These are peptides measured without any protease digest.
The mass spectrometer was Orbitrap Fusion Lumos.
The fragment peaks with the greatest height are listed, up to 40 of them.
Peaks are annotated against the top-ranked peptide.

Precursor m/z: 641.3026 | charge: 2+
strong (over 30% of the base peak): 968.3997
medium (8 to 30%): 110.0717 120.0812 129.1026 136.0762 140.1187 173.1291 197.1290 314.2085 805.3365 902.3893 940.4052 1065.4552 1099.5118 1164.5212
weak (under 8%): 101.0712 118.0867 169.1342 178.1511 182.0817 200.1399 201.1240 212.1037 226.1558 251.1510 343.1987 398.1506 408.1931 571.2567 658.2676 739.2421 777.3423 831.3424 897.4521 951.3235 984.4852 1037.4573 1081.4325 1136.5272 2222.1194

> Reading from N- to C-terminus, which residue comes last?
V (valine).

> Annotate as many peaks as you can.
118.0867  y1 +V
314.2085  y3 +PV
398.1506  b3 +MEH
658.2676  b5 +PY
805.3365  b6 +F
968.3997  b7 +Y
1065.4552  b8 +P
1164.5212  b9 +V
777.3423  a6
940.4052  a7
1037.4573  a8
1136.5272  a9
169.1342  internal PV-CO
197.1290  internal PV
408.1931  internal PYF
571.2567  internal PYFY
110.0717  immonium H
120.0812  immonium F
136.0762  immonium Y

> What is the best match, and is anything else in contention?
MEHPYFYPVV (confidence 0.99)

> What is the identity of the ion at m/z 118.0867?
The peak at m/z 118.0867 is assigned to y1, which represents the last residue (V), charge 1+.